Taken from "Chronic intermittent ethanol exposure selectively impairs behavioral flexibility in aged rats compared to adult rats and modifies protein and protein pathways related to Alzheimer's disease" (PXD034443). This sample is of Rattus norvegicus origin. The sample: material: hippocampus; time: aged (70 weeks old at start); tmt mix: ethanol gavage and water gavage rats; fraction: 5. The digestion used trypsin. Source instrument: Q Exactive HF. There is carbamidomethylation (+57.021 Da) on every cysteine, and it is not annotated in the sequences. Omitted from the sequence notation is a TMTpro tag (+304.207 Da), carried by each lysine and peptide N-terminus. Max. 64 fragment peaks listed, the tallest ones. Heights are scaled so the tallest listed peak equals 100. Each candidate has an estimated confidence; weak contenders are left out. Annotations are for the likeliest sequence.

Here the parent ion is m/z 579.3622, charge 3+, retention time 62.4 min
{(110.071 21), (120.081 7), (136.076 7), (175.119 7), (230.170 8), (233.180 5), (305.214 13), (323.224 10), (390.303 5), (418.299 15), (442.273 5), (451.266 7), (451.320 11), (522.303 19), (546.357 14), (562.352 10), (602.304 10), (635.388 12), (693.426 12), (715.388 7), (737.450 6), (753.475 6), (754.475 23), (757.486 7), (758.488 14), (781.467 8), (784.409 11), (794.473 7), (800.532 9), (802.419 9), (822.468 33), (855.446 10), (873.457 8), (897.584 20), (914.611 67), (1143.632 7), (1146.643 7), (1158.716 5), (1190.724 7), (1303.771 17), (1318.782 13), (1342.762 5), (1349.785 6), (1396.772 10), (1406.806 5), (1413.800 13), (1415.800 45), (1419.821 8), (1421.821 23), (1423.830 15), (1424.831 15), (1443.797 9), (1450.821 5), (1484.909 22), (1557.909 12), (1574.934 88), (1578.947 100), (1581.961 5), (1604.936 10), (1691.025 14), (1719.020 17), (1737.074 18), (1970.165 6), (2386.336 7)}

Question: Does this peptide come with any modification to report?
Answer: Modifications to report: none.

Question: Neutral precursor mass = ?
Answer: In daltons, 1735.065, from (m/z − 1.00728) × 3.

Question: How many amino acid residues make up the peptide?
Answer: 9 amino acid residues.

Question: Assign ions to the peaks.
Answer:
- y(1), 451.320
- y(5), 914.611
- y(7), 1190.724
- y(8), 1318.782
- b(1), 418.299
- b(2), 546.357
- b(3), 693.426
- b(4), 822.468
- y(4)-17, 800.532
- y(5)-17, 897.584
- a(1), 390.303
- a(4), 794.473
- immonium F, 120.081
- intact tag, 305.214

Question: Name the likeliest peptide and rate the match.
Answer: LQFEPPLRK
Confidence: secure

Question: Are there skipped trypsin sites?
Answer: 1, C-terminal to R8.

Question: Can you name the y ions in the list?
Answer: y1, y5, y7 and y8.

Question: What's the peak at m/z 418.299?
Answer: The peak at m/z 418.299 is the ion b(1), which here means the first residue (L), charge 1+.

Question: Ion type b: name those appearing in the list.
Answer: b1, b2, b3 and b4.